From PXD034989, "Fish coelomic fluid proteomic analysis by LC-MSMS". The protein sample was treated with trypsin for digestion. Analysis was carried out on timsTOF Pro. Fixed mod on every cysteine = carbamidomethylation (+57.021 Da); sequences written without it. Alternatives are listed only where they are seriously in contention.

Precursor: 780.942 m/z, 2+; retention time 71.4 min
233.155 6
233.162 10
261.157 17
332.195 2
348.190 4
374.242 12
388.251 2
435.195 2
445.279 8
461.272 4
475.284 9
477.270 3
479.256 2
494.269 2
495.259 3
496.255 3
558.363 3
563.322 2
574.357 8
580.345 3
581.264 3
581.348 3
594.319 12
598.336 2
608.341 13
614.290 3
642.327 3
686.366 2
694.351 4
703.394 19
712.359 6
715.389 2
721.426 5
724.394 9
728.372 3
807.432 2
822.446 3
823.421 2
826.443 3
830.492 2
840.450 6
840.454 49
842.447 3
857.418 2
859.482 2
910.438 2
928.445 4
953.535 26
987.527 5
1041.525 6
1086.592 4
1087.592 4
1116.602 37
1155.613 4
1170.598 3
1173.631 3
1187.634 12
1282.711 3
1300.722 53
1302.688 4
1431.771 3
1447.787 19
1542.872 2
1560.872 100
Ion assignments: a(2) (233.16), b(2) (261.16), int FIA (332.20), int IAY (348.19), b(3) (374.24), y(3) (388.25), b(4) (445.28), int IAYL (461.27), y(4) (475.28), y(8)++ (477.27), int LHEV (479.26), b(8)++ (494.27), int FIAY (495.26), y(5) (574.36), a(5) (580.35), y(10)++ (594.32), b(5) (608.34), y(6)-NH3 (686.37), y(6) (703.39), y(12)-H2O++ (715.39), b(6) (721.43), y(12)++ (724.39), y(7)-H2O (822.45), y(7)-NH3 (823.42), y(7) (840.45), y(8) (953.54), b(8) (987.53), b(9) (1086.59), b(9) M+1 (1087.59), y(9) (1116.60), b(10)-H2O (1155.61), y(10)-NH3 (1170.60), b(10) (1173.63), y(10) (1187.63), y(11)-H2O (1282.71), y(11) (1300.72), y(12) (1447.79), precursor (1560.87)
Possible peptides:
1. LFIAYLHEVSQIK 0.99
Modifications: none; Chemical formula: C75H117N17O19; Calculated mass: 1559.8712 Da; Cleavages seen: 10 of 12; Protein: Cytosolic non-specific dipeptidase (cndp1, A0A6P6R0F0); Position in protein: 478-490; Precursor neutral mass: 1559.869 Da; Order taken from the database: Q11-K13